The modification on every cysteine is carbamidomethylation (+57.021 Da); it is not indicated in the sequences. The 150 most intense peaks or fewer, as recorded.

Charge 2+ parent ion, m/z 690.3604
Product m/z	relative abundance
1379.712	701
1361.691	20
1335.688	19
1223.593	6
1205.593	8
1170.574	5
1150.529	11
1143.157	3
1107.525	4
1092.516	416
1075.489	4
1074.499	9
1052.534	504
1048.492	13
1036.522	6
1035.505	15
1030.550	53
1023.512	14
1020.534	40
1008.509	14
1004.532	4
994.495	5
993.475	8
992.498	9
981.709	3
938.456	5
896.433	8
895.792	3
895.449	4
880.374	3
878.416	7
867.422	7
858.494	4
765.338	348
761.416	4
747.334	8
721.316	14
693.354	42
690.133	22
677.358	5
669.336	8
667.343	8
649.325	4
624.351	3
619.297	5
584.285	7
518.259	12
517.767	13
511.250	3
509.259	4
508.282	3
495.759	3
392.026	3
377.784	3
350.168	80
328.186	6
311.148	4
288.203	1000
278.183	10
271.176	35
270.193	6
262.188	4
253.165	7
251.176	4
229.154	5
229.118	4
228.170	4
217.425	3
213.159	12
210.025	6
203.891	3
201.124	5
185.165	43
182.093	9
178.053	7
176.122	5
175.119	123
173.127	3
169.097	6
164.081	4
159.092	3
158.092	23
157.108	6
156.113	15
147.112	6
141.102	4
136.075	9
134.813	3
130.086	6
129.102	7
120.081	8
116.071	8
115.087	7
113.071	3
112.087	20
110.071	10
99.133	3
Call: VIDPATATSVDLR, carrying a sodium ion in place of a proton (+21.982 Da) at an undetermined site (40%) / none of these (60%)
Precursor neutral mass: 1378.706 Da
Peaks accounted for: 288.20 y2, 1379.71 parent, 1092.52 b11, 175.12 y1, 350.17 b3, 1030.55 y10, 185.17 a2, 271.18 y2-NH3, 158.09 y1-NH3, 112.09 immonium R-NH3, 213.16 b2, 518.26 b5, 1150.53 y11-NH3, 1074.50 b11-H2O, 1205.59 b12, 584.29 y11^2+, 878.42 b9, 270.19 y2-H2O, 328.19 internal VDL, 157.11 y1-H2O, 169.10 internal PA, 201.12 internal DL-CO, 176.12 y1 isotope, 141.10 internal PA-CO, 229.12 internal DL, 761.42 y7

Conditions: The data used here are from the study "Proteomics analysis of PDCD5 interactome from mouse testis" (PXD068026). Organism of origin: Mus musculus. The sample: material: testis; genotype: wild type; extract: PDCD5 immunoprecipitate. The digestion used trypsin. The instrument in this experiment was Q Exactive Plus. Fragments with a clear isotope pattern were recalculated as singly charged ions.